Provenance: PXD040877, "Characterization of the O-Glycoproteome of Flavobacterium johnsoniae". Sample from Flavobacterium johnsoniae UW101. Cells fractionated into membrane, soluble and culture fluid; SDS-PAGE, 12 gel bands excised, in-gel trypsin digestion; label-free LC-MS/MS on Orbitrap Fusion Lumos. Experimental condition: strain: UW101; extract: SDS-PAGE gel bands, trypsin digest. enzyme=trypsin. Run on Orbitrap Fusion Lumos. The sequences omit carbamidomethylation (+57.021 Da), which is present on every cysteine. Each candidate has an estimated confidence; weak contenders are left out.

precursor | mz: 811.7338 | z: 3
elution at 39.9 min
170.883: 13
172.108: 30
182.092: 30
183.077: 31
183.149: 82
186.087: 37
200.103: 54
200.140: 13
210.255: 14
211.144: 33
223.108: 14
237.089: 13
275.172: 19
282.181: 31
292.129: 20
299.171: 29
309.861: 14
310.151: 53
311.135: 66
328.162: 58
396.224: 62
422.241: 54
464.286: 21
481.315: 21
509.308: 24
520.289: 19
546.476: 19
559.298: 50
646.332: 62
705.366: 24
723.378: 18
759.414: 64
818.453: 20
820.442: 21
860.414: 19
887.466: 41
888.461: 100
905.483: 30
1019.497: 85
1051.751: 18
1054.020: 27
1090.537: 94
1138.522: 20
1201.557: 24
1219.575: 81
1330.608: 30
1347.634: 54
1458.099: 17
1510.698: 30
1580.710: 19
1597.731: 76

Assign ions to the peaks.
275.17 y3, 422.24 y4, 559.30 y5, 646.33 y6, 759.41 y7, 888.46 y8, 1019.50 y9, 1090.54 y10, 1219.58 y11, 1347.63 y12, 1510.70 y13, 1597.73 y14, 200.10 b2, 328.16 b3, 723.38 b7, 200.14 y2-H2O, 1201.56 y11-H2O, 1330.61 y12-NH3, 1580.71 y14-NH3, 182.09 b2-H2O, 183.08 b2-NH3, 310.15 b3-H2O, 311.14 b3-NH3, 520.29 b5-H2O, 705.37 b7-H2O, 818.45 b8-H2O, 905.48 b9-H2O, 172.11 a2, 183.15 internal PI-CO, 186.09 internal AN, 211.14 internal PI, 282.18 internal PIA, 292.13 internal YQ, 299.17 internal IAN, 396.22 internal PIAN, 509.31 internal PIANI

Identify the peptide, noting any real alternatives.
QAQPIANISYQEAMELSHFGAK
Conf.: 0.99

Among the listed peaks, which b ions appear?
b2, b3 and b7.